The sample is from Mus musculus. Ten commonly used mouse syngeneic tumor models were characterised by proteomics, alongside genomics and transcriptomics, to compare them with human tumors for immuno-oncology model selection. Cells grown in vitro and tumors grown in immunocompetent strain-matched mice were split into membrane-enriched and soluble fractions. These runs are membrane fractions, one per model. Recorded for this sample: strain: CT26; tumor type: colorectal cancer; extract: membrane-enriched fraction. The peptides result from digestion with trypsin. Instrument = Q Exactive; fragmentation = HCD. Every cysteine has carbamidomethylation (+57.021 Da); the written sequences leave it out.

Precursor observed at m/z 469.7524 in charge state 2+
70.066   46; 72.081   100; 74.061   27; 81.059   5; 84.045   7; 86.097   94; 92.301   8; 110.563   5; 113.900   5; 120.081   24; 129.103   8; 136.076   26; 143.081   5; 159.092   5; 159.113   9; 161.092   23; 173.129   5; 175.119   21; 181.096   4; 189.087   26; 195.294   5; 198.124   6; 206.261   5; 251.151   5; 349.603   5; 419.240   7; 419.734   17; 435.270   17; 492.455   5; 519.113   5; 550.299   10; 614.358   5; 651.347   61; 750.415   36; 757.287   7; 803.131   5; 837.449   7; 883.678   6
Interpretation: TSVTDFLR
Probability: 99%
PTMs: none | Molecular formula: C41H67N11O14 | Mass error: +3.6 ppm | Matched intensity: 67% | Bond coverage: 6 of 7 | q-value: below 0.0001 | Neutral mass: 937.490 Da
Explained peaks: 72.08 Imm-V; 86.10 Imm-L/I; 651.35 y5; 750.42 y6; 74.06 a1; 189.09 b2; 120.08 Imm-F; 161.09 a2; 175.12 y1; 435.27 y3; 550.30 y4; 837.45 y7